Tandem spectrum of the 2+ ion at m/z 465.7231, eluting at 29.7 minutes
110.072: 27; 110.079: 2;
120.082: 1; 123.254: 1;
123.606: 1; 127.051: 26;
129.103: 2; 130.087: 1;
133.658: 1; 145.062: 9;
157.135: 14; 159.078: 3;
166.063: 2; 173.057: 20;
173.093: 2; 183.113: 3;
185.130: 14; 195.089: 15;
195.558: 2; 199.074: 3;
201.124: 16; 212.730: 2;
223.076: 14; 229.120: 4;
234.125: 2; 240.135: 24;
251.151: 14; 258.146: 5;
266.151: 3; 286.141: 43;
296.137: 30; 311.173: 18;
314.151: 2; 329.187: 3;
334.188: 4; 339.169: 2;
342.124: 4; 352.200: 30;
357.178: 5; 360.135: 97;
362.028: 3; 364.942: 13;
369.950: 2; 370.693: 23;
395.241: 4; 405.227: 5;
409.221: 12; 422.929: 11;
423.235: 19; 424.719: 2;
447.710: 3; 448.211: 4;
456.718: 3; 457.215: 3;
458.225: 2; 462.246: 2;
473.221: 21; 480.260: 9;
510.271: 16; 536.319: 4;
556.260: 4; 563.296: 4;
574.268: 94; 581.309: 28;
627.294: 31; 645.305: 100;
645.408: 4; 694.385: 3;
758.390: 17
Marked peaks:
223.076,y2 +GM[+15.9949]
360.135,y3 +H
473.221,y4 +I
574.268,y5 +T
645.305,y6 +A
758.390,y7 +L
173.057,b2 +GD
286.141,b3 +L
357.178,b4 +A
458.225,b5 +T
159.078,y2-CH4SO
296.137,y3-CH4SO
342.124,y3-H2O
409.221,y4-CH4SO
510.271,y5-CH4SO
556.260,y5-H2O
581.309,y6-CH4SO
627.294,y6-H2O
314.151,y6-H2O++
370.693,y7-H2O++
339.169,b4-H2O
145.062,a2
258.146,a3
456.718,prec-H2O++
157.135,internal LA-CO
173.093,internal AT
185.130,internal LA
195.089,internal HG
201.124,internal DL-CO
229.120,internal DL
251.151,internal IH
334.188,internal TIH-H2O
352.200,internal TIH
423.235,internal ATIH
110.072,immonium H
457.215,prec-H2O++ isotope
Top candidate: GDLATIHGM[+15.9949] (prob. 99%)
PTMs: oxidation on M9 | Elemental formula: C38H63N11O14S | Bond coverage: 6 of 8 | Taxon: Homo sapiens | Observed mass: 929.432 Da | Order taken from the database: G1-D2, G8-M9

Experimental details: Taxonomy: Homo sapiens. Peptides were fragmented with HCD.